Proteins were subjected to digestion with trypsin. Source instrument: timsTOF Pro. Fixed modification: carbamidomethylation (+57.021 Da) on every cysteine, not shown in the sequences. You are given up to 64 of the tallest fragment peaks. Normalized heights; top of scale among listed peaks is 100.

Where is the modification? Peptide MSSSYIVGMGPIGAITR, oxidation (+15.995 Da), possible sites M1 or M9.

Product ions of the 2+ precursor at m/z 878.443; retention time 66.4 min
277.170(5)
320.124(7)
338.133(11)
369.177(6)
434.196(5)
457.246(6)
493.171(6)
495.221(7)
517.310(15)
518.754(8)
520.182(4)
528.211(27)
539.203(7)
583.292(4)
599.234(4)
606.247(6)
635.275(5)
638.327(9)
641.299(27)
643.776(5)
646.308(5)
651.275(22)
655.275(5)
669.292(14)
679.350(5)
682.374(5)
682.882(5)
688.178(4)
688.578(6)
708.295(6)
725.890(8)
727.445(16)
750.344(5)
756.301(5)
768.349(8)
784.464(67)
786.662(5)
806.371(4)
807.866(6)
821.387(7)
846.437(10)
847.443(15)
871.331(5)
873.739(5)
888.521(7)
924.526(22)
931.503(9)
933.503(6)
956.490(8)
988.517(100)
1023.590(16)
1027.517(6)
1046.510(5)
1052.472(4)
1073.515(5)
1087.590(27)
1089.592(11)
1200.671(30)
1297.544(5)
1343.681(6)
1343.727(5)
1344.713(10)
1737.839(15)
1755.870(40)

The fragment evidence, y10+ at 988.517, y11+ at 1087.590 and y12+ at 1200.671, agrees with M9 but not with M1. With the modification at M9, the peptide reads MSSSYIVGM[Oxidation]GPIGAITR.

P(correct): 99%
Peaks accounted for: 517.31 y5+; 727.45 y7+; 784.46 y8+; 931.50 y9+; 988.52 y10+; 1087.59 y11+; 1200.67 y12+; 682.37 y13++; 725.89 y14++; 669.29 b6+; 768.35 b7+; 457.25 y9-H2O++; 924.53 y10-CH4SO+; 1023.59 y11-CH4SO+; 651.28 b6-H2O+; 750.34 b7-H2O+; 641.30 a6+; 846.44 precursor-CH4SO++; 1755.87 precursor+; 320.12 int(SSY-H2O); 338.13 int(SSY)